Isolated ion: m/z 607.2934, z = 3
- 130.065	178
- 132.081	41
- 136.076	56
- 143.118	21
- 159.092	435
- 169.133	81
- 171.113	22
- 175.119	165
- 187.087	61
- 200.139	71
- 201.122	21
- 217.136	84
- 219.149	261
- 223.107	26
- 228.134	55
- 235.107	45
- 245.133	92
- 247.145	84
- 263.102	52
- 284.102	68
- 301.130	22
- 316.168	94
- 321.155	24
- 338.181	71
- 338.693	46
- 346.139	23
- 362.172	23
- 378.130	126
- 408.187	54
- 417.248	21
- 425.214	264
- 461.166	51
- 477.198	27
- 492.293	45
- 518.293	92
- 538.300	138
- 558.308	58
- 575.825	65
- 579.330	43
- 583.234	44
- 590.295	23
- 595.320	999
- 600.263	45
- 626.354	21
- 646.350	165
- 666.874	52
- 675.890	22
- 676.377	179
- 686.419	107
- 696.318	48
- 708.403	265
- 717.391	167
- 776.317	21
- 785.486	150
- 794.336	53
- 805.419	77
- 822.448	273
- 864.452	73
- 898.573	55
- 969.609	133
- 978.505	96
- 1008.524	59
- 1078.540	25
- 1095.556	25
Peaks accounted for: y1 +R at 175.119, y2 +Y at 338.181, y3 +S at 425.214, y4 +L at 538.300, y5 +G at 595.320, y6 +L at 708.403, y7 +N at 822.448, y8 +W at 1008.524, y9 +S at 1095.556, b2 +VF at 247.145, b3 +D at 362.172, b4 +D at 477.198, y2-NH3 at 321.155, y3-NH3 at 408.187, y7-NH3 at 805.419, y9-NH3 at 1078.540, y10-NH3 2+ at 590.295, b7-H2O at 794.336, a2 at 219.149, LG-CO internal at 143.118, LG internal at 171.113, NL-CO internal at 200.139, LS internal at 201.122, NL internal at 228.134, FD-CO internal at 235.107, FD internal at 263.102, WN internal at 301.130, FDD internal at 378.130, imm. Y at 136.076, imm. W at 159.092
Putative peptide: VFDDFTSWNLGLSYR
Assignment confidence: 0.99
Mass error: +0.4 ppm
Backbone bonds with an ion: 12 of 14
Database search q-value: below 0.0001
Organism: Paracoccus denitrificans
Order not shown by the fragments: V1-F2, F5-T6

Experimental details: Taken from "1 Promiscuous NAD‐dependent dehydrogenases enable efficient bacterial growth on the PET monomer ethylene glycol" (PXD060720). Source species: Paracoccus denitrificans SD1. Recorded for this sample: material: cells. Enzymatic digestion was performed using trypsin. The spectra come from Orbitrap Exploris 480, and fragmentation was by HCD.